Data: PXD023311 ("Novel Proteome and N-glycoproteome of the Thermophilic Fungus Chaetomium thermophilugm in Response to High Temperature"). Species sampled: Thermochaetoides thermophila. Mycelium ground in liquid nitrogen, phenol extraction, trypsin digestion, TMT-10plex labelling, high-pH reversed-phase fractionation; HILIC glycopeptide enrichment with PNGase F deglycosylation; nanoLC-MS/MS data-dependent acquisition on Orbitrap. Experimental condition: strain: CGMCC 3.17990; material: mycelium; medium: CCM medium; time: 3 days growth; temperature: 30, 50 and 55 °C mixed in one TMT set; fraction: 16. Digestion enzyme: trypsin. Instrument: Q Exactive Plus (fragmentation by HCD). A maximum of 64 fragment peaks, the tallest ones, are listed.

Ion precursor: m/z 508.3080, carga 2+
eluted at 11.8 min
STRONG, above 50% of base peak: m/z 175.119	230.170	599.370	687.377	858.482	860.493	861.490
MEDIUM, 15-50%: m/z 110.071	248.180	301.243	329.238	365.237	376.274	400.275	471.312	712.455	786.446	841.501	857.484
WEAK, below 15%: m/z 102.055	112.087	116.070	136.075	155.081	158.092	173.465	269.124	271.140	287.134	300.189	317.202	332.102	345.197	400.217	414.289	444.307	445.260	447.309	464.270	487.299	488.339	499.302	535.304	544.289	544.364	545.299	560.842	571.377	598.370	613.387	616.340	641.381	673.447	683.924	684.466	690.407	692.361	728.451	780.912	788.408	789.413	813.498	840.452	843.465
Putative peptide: (+229.16)-VAAQIER
Probability correct: 0.85
Close rivals: (+229.16)-VAAQLER (prob. 0.10)
These differ only by I and L, which have the same mass.
PTMs: a TMT 6/10/11-plex tag on the N-terminus
Calculated mass: 1014.6025 Da
Bond coverage: 6 of 6
Measured neutral mass: 1014.601 Da
Fragment matches, assuming the first:
102.055: imm. E
112.087: imm. R-17
158.092: y1-17
175.119: y1
230.170: tag ion
271.140: int AAQ
287.134: y2-17
301.243: a1
329.238: b1
400.217: y3-17
400.275: b2
471.312: b3
499.302: p-18^2
545.299: y4
571.377: a4
599.370: b4
616.340: y5
687.377: y6
712.455: b5
813.498: a6
841.501: b6